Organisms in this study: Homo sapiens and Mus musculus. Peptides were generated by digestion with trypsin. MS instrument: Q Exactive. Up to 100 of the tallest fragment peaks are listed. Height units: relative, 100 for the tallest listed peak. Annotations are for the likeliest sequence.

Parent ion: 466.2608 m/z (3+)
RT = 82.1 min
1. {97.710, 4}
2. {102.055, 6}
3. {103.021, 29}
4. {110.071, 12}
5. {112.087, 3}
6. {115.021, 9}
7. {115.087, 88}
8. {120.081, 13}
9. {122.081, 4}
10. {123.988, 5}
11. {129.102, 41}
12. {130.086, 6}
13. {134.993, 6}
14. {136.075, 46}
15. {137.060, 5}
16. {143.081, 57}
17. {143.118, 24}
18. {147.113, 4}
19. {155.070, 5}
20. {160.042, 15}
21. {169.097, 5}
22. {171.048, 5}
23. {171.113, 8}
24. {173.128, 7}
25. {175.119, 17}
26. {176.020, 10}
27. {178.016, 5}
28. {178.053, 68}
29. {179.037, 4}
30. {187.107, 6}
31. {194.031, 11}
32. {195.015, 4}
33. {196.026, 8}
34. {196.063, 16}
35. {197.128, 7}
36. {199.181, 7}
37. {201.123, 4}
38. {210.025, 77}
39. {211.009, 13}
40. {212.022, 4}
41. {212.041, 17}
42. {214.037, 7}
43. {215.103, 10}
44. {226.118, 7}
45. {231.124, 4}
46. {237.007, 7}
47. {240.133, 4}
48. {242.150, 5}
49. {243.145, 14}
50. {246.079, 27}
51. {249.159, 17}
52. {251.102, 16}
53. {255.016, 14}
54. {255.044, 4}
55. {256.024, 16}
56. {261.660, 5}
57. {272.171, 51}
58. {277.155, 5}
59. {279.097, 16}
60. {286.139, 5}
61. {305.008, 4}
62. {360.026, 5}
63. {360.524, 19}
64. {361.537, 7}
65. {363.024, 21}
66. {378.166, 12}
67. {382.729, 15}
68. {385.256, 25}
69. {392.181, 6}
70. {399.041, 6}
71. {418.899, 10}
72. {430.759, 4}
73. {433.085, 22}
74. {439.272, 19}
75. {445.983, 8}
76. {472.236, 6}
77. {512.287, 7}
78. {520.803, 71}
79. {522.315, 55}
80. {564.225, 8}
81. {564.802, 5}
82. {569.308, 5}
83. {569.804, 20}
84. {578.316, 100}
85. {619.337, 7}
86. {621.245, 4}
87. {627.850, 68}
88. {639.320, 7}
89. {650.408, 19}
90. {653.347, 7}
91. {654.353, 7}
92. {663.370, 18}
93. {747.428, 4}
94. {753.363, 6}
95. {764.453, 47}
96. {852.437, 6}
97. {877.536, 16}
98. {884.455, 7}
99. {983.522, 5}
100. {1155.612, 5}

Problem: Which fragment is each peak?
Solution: 175.119 is y1 | 272.171 is y2 | 385.256 is y3 | 522.315 is y4 | 261.660 is y4++ | 650.408 is y5 | 764.453 is y6 | 382.729 is y6++ | 877.536 is y7 | 439.272 is y7++ | 520.803 is y8++ | 578.316 is y9++ | 627.850 is y10++ | 418.899 is y10+++ | 663.370 is y11++ | 143.081 is b2 | 242.150 is b3 | 747.428 is y6-NH3 | 430.759 is y7-NH3++ | 512.287 is y8-NH3++ | 569.308 is y9-H2O++ | 569.804 is y9-NH3++ | 619.337 is y10-NH3++ | 115.087 is a2 | 143.118 is int(AV-CO) | 171.113 is int(AV) | 187.107 is int(VD-CO) | 215.103 is int(VD) | 243.145 is int(NK) | 249.159 is int(YI-CO) | 251.102 is int(DY-CO) | 277.155 is int(YI) | 279.097 is int(DY) | 286.139 is int(AVD) | 378.166 is int(VDY) | 392.181 is int(DYI) | 110.071 is immonium H | 112.087 is immonium R-NH3 | 136.075 is immonium Y

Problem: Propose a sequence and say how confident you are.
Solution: AAVDYINKHLPR
Match confidence: confident